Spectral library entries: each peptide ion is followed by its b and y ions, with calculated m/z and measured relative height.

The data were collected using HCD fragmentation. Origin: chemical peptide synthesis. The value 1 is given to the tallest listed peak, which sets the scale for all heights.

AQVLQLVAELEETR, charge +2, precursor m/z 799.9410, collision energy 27
{175.119, 0.04} y1
{200.103, 0.95} b2
{276.167, 0.12} y2
{299.171, 1.00} b3
{405.209, 0.13} y3
{412.255, 0.32} b4
{424.211, 0.02} y7^2+
{534.252, 0.20} y4
{540.314, 0.19} b5
{594.317, 0.03} y10^2+
{647.336, 0.23} y5
{650.859, 0.03} y11^2+
{653.398, 0.29} b6
{700.393, 0.01} y12^2+
{752.466, 0.15} b7
{776.378, 0.32} y6
{823.504, 0.06} b8
{847.416, 0.93} y7
{946.484, 0.81} y8
{952.546, 0.05} b9
{1059.568, 0.61} y9
{1065.630, 0.02} b10
{1187.627, 0.59} y10
{1300.711, 0.40} y11
{1399.779, 0.19} y12

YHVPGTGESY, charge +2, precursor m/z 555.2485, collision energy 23
{182.081, 0.68} y1
{269.113, 1.00} y2
{301.130, 0.17} b2
{356.674, 0.01} b7^2+
{398.156, 0.02} y3
{400.198, 0.54} b3
{421.196, 0.15} b8^2+
{455.177, 0.03} y4
{464.712, 0.27} b9^2+
{554.272, 0.04} b5
{556.225, 0.03} y5
{613.246, 0.02} y6
{655.320, 0.14} b6
{710.299, 0.32} y7
{712.341, 0.11} b7
{809.368, 0.03} y8
{841.384, 0.91} b8
{928.416, 0.56} b9
{946.427, 0.01} y9

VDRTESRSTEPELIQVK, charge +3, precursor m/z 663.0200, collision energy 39
{147.113, 0.22} y1
{215.103, 0.01} b2
{246.181, 0.11} y2
{371.204, 0.03} b3
{374.240, 0.03} y3
{422.717, 0.03} b7^2+
{487.324, 0.01} y4
{516.757, 0.02} b9^2+
{581.278, 0.27} b10^2+
{601.294, 0.06} b5
{629.805, 0.07} b11^2+
{694.326, 1.00} b12^2+
{750.868, 0.41} b13^2+
{807.410, 0.13} b14^2+
{826.503, 0.01} y7
{871.439, 0.12} b15^2+

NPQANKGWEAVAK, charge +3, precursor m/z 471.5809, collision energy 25
{147.113, 0.13} y1
{212.103, 0.10} b2
{218.150, 0.17} y2
{317.218, 0.10} y3
{340.162, 0.10} b3
{388.255, 0.37} y4
{411.199, 0.07} b4
{444.751, 0.10} y8^2+
{501.772, 0.23} y9^2+
{517.298, 0.43} y5
{537.291, 1.00} y10^2+
{548.762, 0.07} b10^2+
{598.296, 0.07} b11^2+
{601.320, 0.50} y11^2+
{649.846, 0.37} y12^2+
{703.377, 0.10} y6
{760.399, 0.20} y7